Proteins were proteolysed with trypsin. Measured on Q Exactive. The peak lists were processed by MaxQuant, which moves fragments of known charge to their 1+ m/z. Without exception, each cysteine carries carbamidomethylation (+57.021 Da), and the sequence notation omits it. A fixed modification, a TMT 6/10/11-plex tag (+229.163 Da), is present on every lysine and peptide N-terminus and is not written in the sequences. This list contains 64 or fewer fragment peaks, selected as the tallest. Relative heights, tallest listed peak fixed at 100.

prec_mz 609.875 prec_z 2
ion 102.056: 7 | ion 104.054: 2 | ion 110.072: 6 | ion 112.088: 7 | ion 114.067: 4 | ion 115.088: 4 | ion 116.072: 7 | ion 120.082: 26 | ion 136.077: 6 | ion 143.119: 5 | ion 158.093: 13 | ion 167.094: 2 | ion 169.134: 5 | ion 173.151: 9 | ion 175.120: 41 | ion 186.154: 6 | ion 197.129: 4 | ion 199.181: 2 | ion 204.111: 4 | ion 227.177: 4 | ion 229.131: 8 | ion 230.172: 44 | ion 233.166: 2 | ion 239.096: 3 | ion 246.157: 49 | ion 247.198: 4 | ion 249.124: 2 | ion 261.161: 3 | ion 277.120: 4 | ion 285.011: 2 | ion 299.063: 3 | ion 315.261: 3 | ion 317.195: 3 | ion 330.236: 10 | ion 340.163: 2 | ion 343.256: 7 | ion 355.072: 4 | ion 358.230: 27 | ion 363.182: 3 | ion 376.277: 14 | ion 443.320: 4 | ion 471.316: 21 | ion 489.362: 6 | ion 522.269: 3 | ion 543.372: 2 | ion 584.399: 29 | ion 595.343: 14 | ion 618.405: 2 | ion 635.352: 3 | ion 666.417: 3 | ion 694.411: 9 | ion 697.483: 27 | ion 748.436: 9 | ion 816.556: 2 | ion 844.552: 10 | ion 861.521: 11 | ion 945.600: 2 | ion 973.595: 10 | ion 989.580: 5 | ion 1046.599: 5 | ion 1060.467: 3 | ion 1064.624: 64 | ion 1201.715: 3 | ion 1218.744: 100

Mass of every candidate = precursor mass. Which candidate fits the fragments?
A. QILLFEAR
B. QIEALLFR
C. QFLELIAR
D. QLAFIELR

Result: A, QILLFEAR.

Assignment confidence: near certain, 99%
Annotated peaks:
- 102.056: E immonium
- 112.088: R-NH3 immonium
- 120.082: F immonium
- 158.093: y1-NH3
- 175.120: y1
- 199.181: IL-CO internal
- 227.177: IL internal
- 229.131: y2-NH3
- 230.172: cleaved tag
- 233.166: LF-CO internal
- 246.157: y2
- 249.124: FE-CO internal
- 261.161: LF internal
- 277.120: FE internal
- 330.236: a1
- 358.230: b1
- 443.320: a2
- 471.316: b2
- 522.269: y4
- 584.399: b3
- 635.352: y5
- 697.483: b4
- 748.436: y6
- 816.556: a5
- 844.552: b5
- 861.521: y7
- 945.600: a6
- 973.595: b6
- 1218.744: precursor